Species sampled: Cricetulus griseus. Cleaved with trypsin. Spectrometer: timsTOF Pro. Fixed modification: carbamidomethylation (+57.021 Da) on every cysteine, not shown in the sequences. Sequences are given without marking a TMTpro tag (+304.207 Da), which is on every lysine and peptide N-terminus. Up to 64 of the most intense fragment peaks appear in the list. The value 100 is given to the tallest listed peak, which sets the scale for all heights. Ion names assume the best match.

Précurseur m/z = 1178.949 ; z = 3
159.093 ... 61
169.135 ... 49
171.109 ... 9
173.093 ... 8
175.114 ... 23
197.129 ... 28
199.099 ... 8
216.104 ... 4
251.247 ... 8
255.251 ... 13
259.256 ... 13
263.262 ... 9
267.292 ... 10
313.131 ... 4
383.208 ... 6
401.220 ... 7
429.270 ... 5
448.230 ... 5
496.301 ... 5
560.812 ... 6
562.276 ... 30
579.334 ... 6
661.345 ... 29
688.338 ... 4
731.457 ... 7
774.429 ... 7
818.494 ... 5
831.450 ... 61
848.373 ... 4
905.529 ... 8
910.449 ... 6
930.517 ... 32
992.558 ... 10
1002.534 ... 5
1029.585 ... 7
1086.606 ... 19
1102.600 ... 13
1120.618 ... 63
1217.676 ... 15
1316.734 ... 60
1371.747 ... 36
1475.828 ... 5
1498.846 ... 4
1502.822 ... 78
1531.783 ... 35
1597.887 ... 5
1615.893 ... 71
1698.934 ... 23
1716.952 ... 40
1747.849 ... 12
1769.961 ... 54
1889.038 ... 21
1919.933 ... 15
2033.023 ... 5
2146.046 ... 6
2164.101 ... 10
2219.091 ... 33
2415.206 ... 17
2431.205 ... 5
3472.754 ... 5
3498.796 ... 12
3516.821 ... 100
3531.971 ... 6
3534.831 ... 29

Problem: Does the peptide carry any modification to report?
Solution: No modification to report.

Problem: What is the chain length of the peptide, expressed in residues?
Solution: 30 residues long.

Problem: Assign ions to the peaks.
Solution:
- 448.230: y3
- 562.276: y4
- 661.345: y5
- 774.429: y6
- 831.450: y7
- 930.517: y8
- 1029.585: y9
- 1086.606: y10
- 1371.747: y13
- 1531.783: y14
- 1747.849: y16
- 1919.933: y18
- 2033.023: y19
- 2219.091: y20
- 2415.206: y22
- 731.457: b4
- 818.494: b5
- 905.529: b6
- 992.558: b7
- 1120.618: b8
- 1217.676: b9
- 1316.734: b10
- 1502.822: b11
- 1615.893: b12
- 1716.952: b13
- 1889.038: b15
- 2164.101: b17
- 216.104: y3-NH3²⁺
- 1102.600: b8-H2O
- 1597.887: b12-H2O
- 1698.934: b13-H2O
- 1769.961: b14-H2O
- 2431.205: b20-H2O
- 3534.831: precursor
- 169.135: int(PV-CO)
- 173.093: int(TA)
- 197.129: int(PV)
- 383.208: int(PVW)
- 401.220: int(WLT)
- 159.093: Imm-W

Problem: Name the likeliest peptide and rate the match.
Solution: ILAESSSQPVWLTATDCPTSGVVGLVNCLR
Confidence: 99%
Other contenders: nothing close